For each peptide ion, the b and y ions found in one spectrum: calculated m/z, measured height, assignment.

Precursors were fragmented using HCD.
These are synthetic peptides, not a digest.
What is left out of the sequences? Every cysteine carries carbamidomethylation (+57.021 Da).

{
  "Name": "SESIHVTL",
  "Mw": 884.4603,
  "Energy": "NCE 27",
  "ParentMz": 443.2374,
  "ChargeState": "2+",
  "data": [[132.1019, 25, "y1"], [217.0819, 85, "b2"], [233.1496, 22, "y2"], [277.6321, 2, "b5(2+)"], [304.1139, 6, "b3"], [327.1663, 3, "b6(2+)"], [332.2180, 2, "y3"], [335.2001, 1, "y6(2+)"], [377.6901, 6, "b7(2+)"], [399.7214, 1, "y7(2+)"], [417.1980, 1, "b4"], [469.2769, 24, "y4"], [554.2569, 17, "b5"], [582.3610, 7, "y5"], [653.3253, 18, "b6"], [669.3930, 100, "y6"], [754.3730, 19, "b7"], [798.4356, 7, "y7"]]
}

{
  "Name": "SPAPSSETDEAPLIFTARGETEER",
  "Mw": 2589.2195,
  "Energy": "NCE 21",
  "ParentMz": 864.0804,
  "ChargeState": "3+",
  "data": [[185.0921, 24, "b2"], [256.1292, 54, "b3"], [304.1616, 20, "y2"], [440.2140, 11, "b5"], [759.8992, 13, "y13(2+)"], [859.9390, 25, "y15(2+)"], [917.4525, 22, "y16(2+)"], [967.9763, 42, "y17(2+)"], [1032.4977, 15, "y18(2+)"], [1076.0137, 20, "y19(2+)"], [1119.5297, 18, "y20(2+)"], [1144.0399, 15, "b22(2+)"], [1168.0560, 100, "y21(2+)"], [1203.5746, 25, "y22(2+)"]]
}

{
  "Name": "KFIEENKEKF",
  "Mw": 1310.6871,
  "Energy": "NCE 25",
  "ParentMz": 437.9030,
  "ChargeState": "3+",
  "data": [[166.0863, 30, "y1"], [276.1630, 9, "y4(2+)"], [276.1707, 9, "b2"], [294.1812, 9, "y2"], [333.1845, 37, "y5(2+)"], [389.2547, 8, "b3"], [397.7058, 6, "y6(2+)"], [423.2238, 14, "y3"], [462.2271, 11, "y7(2+)"], [509.7638, 10, "b8(2+)"], [518.2973, 12, "b4"], [518.7691, 54, "y8(2+)"], [551.3188, 12, "y4"], [573.8113, 22, "b9(2+)"], [592.3033, 100, "y9(2+)"], [647.3399, 14, "b5"], [665.3617, 9, "y5"], [761.3828, 3, "b6"], [794.4043, 11, "y6"], [889.4778, 5, "b7"], [923.4469, 28, "y7"], [1018.5204, 8, "b8"], [1036.5310, 6, "y8"]]
}

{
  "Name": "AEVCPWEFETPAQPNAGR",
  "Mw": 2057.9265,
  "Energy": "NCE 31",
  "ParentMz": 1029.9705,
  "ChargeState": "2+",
  "data": [[175.1190, 8, "y1"], [201.0870, 36, "b2"], [232.1404, 8, "y2"], [300.1554, 28, "b3"], [303.1775, 5, "y3"], [460.1860, 13, "b4"], [514.2732, 75, "y5"], [642.3318, 13, "y6"], [713.3689, 5, "y7"], [800.3812, 6, "y14(2+)"], [810.4217, 100, "y8"], [880.3965, 7, "y15(2+)"], [911.4694, 41, "y9"], [1040.5120, 41, "y10"], [1187.5803, 68, "y11"], [1316.6229, 39, "y12"], [1502.7023, 13, "y13"], [1599.7550, 73, "y14"], [1759.7856, 4, "y15"]]
}

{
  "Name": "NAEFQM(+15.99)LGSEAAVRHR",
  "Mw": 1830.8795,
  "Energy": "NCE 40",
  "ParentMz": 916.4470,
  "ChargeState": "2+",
  "data": [[175.1190, 88, "y1"], [186.0873, 100, "b2"], [312.1779, 35, "y2"], [315.1299, 93, "b3"], [462.1983, 17, "b4"], [463.2518, 2, "y8(2+)"], [468.2790, 5, "y3"], [491.7625, 8, "y9(2+)"], [548.3045, 12, "y10(2+)"], [567.3474, 3, "y4"], [590.2569, 4, "b5"], [638.3845, 4, "y5"], [709.4216, 13, "y6"], [823.9070, 2, "y14(2+)"], [838.4642, 4, "y7"], [859.4256, 2, "y15(2+)"], [925.4962, 4, "y8"], [982.5177, 16, "y9"], [1095.6018, 10, "y10"]]
}

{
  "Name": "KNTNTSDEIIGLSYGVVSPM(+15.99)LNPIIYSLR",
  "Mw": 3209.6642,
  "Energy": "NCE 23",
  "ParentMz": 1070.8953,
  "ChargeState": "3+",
  "data": [[175.1190, 18, "y1"], [375.2350, 21, "y3"], [538.2984, 39, "y4"], [587.2910, 11, "b11(2+)"], [643.8329, 9, "b12(2+)"], [651.3824, 11, "y5"], [666.8708, 100, "y11(2+)"], [710.3868, 65, "y12(2+)"], [797.3914, 45, "b15(2+)"], [846.9256, 37, "b16(2+)"], [861.5193, 41, "y7"], [896.4598, 31, "b17(2+)"], [919.4977, 13, "y16(2+)"], [939.9758, 30, "b18(2+)"], [963.0137, 10, "y17(2+)"], [975.5622, 24, "y8"], [1003.4691, 31, "b9"], [1062.0199, 39, "b20(2+)"], [1116.5531, 37, "b10"], [1118.5619, 11, "b21(2+)"], [1286.6587, 33, "b12"], [1332.7344, 91, "y11"], [1419.7665, 82, "y12"], [1518.8348, 33, "y13"], [1791.9124, 13, "b17"], [1878.9443, 15, "b18"]]
}

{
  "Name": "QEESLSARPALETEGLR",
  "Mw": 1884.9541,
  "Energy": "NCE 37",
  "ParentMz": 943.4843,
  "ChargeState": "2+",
  "data": [[175.1190, 57, "y1"], [258.1085, 19, "b2"], [288.2030, 3, "y2"], [345.2245, 61, "y3"], [387.1510, 12, "b3"], [474.1831, 8, "b4"], [474.2671, 3, "y4"], [575.3148, 36, "y5"], [650.3544, 8, "y12(2+)"], [704.3574, 6, "y6"], [706.8964, 7, "y13(2+)"], [750.4125, 44, "y14(2+)"], [814.9338, 34, "y15(2+)"], [817.4414, 7, "y7"], [879.4550, 4, "y16(2+)"], [888.4785, 5, "y8"], [901.4374, 14, "b8"], [985.5313, 100, "y9"], [1311.6539, 13, "b12"], [1541.7441, 13, "b14"], [1598.7656, 5, "b15"], [1711.8497, 9, "b16"]]
}

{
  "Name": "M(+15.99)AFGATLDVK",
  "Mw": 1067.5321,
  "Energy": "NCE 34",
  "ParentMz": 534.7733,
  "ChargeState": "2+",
  "data": [[147.1128, 36, "y1"], [219.0798, 71, "b2"], [246.1812, 83, "y2"], [361.2082, 29, "y3"], [366.1482, 40, "b3"], [423.1697, 3, "b4"], [425.7371, 1, "y8(2+)"], [474.2922, 15, "y4"], [494.2068, 2, "b5"], [575.3399, 25, "y5"], [595.2545, 1, "b6"], [646.3770, 18, "y6"], [703.3985, 100, "y7"], [823.3655, 2, "b8"], [850.4669, 81, "y8"], [921.5040, 20, "y9"]]
}

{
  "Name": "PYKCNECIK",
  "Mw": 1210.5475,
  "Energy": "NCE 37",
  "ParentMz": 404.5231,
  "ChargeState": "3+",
  "data": [[147.1128, 100, "y1"], [260.1969, 26, "y2"], [261.1234, 31, "b2"], [275.1387, 11, "y4(2+)"], [389.2183, 8, "b3"], [396.6709, 8, "b6(2+)"], [420.2275, 39, "y3"], [476.2230, 18, "y7(2+)"], [549.2701, 32, "y4"], [663.3130, 22, "y5"], [823.3437, 57, "y6"]]
}

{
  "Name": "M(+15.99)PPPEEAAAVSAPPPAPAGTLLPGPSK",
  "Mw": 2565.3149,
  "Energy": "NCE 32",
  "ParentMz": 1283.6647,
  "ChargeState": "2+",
  "data": [[245.0954, 2, "b2"], [331.1976, 7, "y3"], [342.1482, 4, "b3"], [388.2191, 4, "y4"], [485.2718, 67, "y5"], [568.2436, 2, "b5"], [598.3559, 10, "y6"], [651.8745, 2, "y14(2+)"], [697.2861, 5, "b6"], [700.4008, 3, "y15(2+)"], [711.4399, 2, "y7"], [768.3232, 6, "b7"], [812.4876, 2, "y8"], [839.3604, 6, "b8"], [869.5091, 6, "y9"], [910.3975, 11, "b9"], [1009.4659, 12, "b10"], [1037.5990, 16, "y11"], [1096.4979, 5, "b11"], [1108.6361, 1, "y12"], [1161.6206, 9, "y25(2+)"], [1167.5350, 13, "b12"], [1205.6888, 10, "y13"], [1210.1470, 3, "y26(2+)"], [1302.7416, 20, "y14"], [1399.7944, 100, "y15"], [1470.8315, 8, "y16"], [1557.8635, 16, "y17"], [1656.9319, 6, "y18"], [1727.9690, 3, "y19"], [1799.0061, 3, "y20"], [1870.0433, 2, "y21"]]
}

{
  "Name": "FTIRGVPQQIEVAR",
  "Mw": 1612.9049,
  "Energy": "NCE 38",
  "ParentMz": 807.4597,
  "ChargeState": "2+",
  "data": [[175.1190, 61, "y1"], [246.1561, 5, "y2"], [249.1234, 15, "b2"], [345.2245, 23, "y3"], [386.2292, 3, "b7(2+)"], [450.2585, 3, "b8(2+)"], [470.7642, 5, "y8(2+)"], [474.2671, 3, "y4"], [514.2878, 16, "b9(2+)"], [518.3085, 14, "b4"], [587.3511, 4, "y5"], [626.8597, 4, "y11(2+)"], [674.3984, 39, "b6"], [683.4017, 3, "y12(2+)"], [715.4097, 4, "y6"], [733.9255, 3, "y13(2+)"], [843.4683, 3, "y7"], [899.5098, 20, "b8"], [940.5211, 100, "y8"], [1027.5684, 22, "b9"], [1039.5895, 9, "y9"], [1096.6110, 48, "y10"], [1140.6523, 4, "b10"], [1269.6949, 22, "b11"]]
}